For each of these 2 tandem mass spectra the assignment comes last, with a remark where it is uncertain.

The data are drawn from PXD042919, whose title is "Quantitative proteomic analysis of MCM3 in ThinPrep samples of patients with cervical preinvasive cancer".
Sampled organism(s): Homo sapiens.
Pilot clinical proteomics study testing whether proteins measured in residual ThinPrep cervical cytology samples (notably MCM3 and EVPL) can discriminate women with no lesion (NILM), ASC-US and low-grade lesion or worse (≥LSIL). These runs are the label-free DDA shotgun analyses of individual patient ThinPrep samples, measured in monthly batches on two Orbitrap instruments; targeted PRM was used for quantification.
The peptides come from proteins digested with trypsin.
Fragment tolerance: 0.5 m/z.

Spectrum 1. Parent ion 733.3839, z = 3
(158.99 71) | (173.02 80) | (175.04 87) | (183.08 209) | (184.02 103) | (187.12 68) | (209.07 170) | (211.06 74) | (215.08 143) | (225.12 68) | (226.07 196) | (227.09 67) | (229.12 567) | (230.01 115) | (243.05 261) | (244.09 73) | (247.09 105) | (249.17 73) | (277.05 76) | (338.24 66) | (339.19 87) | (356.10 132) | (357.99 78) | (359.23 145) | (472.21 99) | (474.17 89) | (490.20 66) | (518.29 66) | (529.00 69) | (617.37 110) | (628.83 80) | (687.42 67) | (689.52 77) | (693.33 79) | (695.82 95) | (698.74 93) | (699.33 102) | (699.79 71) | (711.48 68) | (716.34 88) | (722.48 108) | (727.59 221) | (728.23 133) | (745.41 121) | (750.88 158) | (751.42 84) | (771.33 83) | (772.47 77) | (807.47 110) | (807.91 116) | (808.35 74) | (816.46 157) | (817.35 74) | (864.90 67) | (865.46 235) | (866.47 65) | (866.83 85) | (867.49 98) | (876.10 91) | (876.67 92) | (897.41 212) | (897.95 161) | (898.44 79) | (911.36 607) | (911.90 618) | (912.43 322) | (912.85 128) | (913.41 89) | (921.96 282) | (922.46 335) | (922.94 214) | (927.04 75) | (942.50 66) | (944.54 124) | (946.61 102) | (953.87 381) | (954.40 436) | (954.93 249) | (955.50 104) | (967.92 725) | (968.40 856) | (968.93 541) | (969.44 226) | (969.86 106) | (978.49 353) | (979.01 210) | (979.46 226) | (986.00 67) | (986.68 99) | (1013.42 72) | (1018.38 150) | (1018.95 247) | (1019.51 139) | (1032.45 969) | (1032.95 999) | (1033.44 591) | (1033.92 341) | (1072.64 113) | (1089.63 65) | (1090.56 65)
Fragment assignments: 175.04 is y1+; 359.23 is y3+; 474.17 is y4+; 617.37 is y5+; 745.41 is y6+; 816.46 is y7+; 944.54 is y8+; 1072.64 is y9+; 628.83 is y11++; 750.88 is y13++; 807.91 is y14++; 864.90 is y15++; 922.46 is y16++; 978.49 is y17++; 243.05 is b2+; 356.10 is b3+; 942.50 is b8+; 1013.42 is b9+; 225.12 is b2-H2O+; 226.07 is b2-NH3+; 338.24 is b3-H2O+; 339.19 is b3-NH3+; 215.08 is a2+; 817.35 is y7+ isotope
Proposed sequence: NKLNDLEDALQQAKE(me)DLAR - 0.80 / NKLNDLEDALQQAKED(me)LAR - 0.05 / anything else - 0.15
From protein: Keratin, type II cytoskeletal 1 (KRT1, P04264)
Neutral mass: 2197.130 Da

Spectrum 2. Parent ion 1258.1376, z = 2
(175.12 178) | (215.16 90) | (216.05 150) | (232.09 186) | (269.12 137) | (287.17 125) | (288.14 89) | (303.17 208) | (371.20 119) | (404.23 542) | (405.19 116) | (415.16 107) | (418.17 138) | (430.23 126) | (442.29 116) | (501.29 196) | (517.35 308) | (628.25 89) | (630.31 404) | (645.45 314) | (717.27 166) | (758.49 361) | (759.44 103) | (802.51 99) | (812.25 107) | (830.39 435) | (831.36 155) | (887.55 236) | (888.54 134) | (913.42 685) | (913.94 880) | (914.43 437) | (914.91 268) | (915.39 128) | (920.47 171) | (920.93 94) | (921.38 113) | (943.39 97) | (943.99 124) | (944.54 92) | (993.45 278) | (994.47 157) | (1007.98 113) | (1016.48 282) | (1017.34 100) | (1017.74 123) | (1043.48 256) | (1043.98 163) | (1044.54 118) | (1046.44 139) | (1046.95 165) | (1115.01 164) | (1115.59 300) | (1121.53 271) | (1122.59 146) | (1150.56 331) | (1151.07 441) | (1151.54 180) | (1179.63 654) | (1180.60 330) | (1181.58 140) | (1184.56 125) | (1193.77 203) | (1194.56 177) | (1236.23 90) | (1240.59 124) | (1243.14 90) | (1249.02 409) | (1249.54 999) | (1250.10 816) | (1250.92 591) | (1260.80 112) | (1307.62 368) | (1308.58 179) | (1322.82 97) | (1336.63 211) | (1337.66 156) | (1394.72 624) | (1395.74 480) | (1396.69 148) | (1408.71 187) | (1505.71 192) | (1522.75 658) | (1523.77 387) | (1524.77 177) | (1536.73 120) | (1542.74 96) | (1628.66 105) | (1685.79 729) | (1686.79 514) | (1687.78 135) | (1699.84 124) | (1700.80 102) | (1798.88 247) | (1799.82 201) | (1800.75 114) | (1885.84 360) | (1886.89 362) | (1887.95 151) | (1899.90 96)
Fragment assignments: 175.12 is y1+; 232.09 is y2+; 303.17 is y3+; 404.23 is y4+; 517.35 is y5+; 645.45 is y6+; 758.49 is y7+; 887.55 is y8+; 1016.48 is y9+; 1179.63 is y10+; 1307.62 is y11+; 1394.72 is y12+; 1522.75 is y13+; 1685.79 is y14+; 1798.88 is y15+; 1885.84 is y16+; 943.39 is y16++; 1007.98 is y17++; 1043.48 is y18++; 1115.01 is y19++; 1151.07 is y20++; 216.05 is b2+; 287.17 is b3+; 430.23 is b4+; 501.29 is b5+; 630.31 is b6+; 717.27 is b7+; 830.39 is b8+; 993.45 is b9+; 1121.53 is b10+; 1336.63 is b12+; 1628.66 is b14+; 215.16 is y2-NH3+; 1505.71 is y13-NH3+; 269.12 is b3-H2O+; 802.51 is a8+; 1249.54 is p-H2O++; 1250.10 is p-NH3++; 405.19 is y4+ isotope; 759.44 is y7+ isotope; 831.36 is b8+ isotope; 888.54 is y8+ isotope; 994.47 is b9+ isotope; 1017.34 is y9+ isotope; 1122.59 is b10+ isotope; 1180.60 is y10+ isotope; 1308.58 is y11+ isotope; 1337.66 is b12+ isotope; 1395.74 is y12+ isotope; 1523.77 is y13+ isotope; 1686.79 is y14+ isotope; 1799.82 is y15+ isotope; 1886.89 is y16+ isotope
Proposed sequence: SKAE(me)AESLYQSKYEELQITAGR - 0.90
Monoisotopic mass: 2514.2602 Da
From protein: Keratin, type II cytoskeletal 1 (KRT1, P04264)
Neutral mass: 2514.261 Da
Residues whose order the peaks leave open: S1-K2